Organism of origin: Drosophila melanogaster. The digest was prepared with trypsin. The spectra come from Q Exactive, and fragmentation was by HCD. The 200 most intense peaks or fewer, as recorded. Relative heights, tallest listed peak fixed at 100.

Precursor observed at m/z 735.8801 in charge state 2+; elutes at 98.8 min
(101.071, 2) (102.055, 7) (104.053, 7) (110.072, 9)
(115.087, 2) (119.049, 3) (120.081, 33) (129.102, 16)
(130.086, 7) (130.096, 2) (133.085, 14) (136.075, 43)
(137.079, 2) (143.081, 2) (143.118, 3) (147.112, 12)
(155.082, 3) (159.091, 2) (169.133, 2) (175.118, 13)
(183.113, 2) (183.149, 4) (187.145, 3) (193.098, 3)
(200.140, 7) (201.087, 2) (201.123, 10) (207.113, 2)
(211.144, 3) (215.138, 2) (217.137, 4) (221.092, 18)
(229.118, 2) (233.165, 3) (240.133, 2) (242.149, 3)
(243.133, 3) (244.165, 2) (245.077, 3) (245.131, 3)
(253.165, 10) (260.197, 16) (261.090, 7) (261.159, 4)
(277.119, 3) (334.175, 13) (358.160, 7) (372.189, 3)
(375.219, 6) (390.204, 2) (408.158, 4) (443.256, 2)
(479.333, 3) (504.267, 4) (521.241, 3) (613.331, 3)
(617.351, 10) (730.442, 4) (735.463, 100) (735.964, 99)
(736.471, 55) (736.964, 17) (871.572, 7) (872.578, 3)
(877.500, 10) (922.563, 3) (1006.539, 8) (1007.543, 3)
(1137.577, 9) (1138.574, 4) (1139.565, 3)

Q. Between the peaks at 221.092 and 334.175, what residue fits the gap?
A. A difference of 113.083 is observed; it matches leucine or isoleucine (L/I), residue mass 113.084.

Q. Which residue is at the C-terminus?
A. K = lysine.

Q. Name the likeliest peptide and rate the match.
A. YGIMEFILEDIK
Conf.: firm

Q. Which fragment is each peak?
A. 102.055 imm. E, 104.053 imm. M, 120.081 imm. F, 129.102 y1-H2O, 130.086 y1-NH3, 136.075 imm. Y, 137.079 imm. Y isotope, 147.112 y1, 193.098 a2, 201.123 internal DI-CO, 215.138 internal LE-CO, 217.137 internal IM-CO, 221.092 b2, 229.118 internal DI, 233.165 internal FI-CO, 243.133 internal LE, 245.077 internal ED, 245.131 internal IM, 260.197 y2, 261.090 internal ME, 261.159 internal FI, 277.119 internal EF, 334.175 b3, 358.160 internal LED, 375.219 y3, 408.158 internal MEF, 504.267 y4, 521.241 internal IMEF, 617.351 y5, 730.442 y6, 877.500 y7, 1006.539 y8, 1007.543 y8 isotope, 1137.577 y9, 1138.574 y9 isotope

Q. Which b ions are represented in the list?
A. b2 and b3.